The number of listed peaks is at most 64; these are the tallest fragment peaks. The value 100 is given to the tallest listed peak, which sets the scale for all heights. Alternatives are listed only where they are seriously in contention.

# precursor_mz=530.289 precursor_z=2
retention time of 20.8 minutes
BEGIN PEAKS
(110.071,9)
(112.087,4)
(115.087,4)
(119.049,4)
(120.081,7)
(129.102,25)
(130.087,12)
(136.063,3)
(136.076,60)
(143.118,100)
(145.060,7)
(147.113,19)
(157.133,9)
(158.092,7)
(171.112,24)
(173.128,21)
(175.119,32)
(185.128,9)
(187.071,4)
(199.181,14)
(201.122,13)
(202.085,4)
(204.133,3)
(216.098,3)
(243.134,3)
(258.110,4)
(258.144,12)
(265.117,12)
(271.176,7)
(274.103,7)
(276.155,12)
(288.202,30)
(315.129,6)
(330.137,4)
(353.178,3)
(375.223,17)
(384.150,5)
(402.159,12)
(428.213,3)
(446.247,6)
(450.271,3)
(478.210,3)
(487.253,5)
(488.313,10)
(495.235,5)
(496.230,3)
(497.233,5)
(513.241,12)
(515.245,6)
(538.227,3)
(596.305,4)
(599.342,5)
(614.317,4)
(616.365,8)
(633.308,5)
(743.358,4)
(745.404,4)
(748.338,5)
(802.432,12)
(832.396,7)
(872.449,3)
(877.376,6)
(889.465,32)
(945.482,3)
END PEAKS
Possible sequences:
* GLSGEQIVEK | very high, 99%
Chemical formula: C45H78N12O17
Matched intensity: 44%
Cleavages seen: 7 of 9
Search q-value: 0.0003
Measured neutral mass: 1058.563 Da
Order taken from the database: G1-L2, Q6-I7
Explained peaks:
y1-H2O	129.10
y1-NH3	130.09
a2	143.12
y1	147.11
b2	171.11
b3	258.14
internal-SGE	274.10
y2	276.16
internal-GEQ	315.13
y3	375.22
internal-SGEQ	402.16
internal-GEQI	428.21
y5-NH3	599.34
y5	616.37
y6	745.40
y7	802.43
y8	889.47

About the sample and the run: Digest: trypsin. Note that the data were acquired on Q Exactive with HCD fragmentation.